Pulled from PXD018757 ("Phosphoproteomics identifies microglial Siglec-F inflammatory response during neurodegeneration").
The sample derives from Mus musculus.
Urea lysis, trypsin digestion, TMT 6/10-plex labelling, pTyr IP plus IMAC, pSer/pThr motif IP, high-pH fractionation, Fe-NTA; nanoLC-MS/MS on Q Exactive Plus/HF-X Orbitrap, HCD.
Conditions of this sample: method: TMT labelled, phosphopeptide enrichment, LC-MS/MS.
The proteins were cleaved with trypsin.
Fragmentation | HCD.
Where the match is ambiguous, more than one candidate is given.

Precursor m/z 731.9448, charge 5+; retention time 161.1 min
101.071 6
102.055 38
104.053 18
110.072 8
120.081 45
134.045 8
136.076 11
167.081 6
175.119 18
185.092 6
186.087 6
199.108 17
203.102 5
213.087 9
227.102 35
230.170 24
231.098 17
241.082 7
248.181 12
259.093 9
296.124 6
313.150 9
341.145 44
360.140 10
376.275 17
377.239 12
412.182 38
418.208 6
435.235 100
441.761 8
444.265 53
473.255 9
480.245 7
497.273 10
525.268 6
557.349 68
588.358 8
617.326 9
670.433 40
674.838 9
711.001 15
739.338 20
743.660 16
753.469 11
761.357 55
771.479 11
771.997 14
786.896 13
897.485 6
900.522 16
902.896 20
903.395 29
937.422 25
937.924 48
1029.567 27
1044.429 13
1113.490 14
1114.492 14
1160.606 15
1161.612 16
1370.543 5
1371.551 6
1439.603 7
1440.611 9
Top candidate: (+229.16)-VDIITEEMPENALPS(+79.97)DEDDK(+229.16)DPNDPYR
Assignment confidence: 99%
Elemental formula: C147[13C]8H242N35[15N]2O60PS
Matched intensity: 69%
Bonds covered: 12 of 26
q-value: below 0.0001
Protein match: AP-3 complex subunit delta-1 (Ap3d1, O54774)
Residues whose order the peaks leave open: V1-D2, P9-D18, K20-D21, P22-D24, P25-Y26
Fragment annotation: 175.119 is y1; 435.235 is y3; 761.357 is y6; 617.326 is y8++; 674.838 is y9++; 444.265 is b2; 557.349 is b3; 670.433 is b4; 771.479 is b5; 900.522 is b6; 1029.567 is b7; 1160.606 is b8; 418.208 is y3-NH3; 937.422 is y14-H3PO4++; 753.469 is b5-H2O; 185.092 is internal DP-CO; 186.087 is internal NA; 199.108 is internal PE-CO; 203.102 is internal TE-CO; 213.087 is internal DP; 227.102 is internal PE; 231.098 is internal TE; 241.082 is internal EE-H2O; 259.093 is internal EE; 341.145 is internal PEN; 360.140 is internal TEE; 412.182 is internal PENA; 525.268 is internal PENAL; 102.055 is immonium E; 104.053 is immonium M; 136.076 is immonium Y; 230.170 is intact tag; 937.924 is y14-H3PO4++ 13C; 1161.612 is b8 13C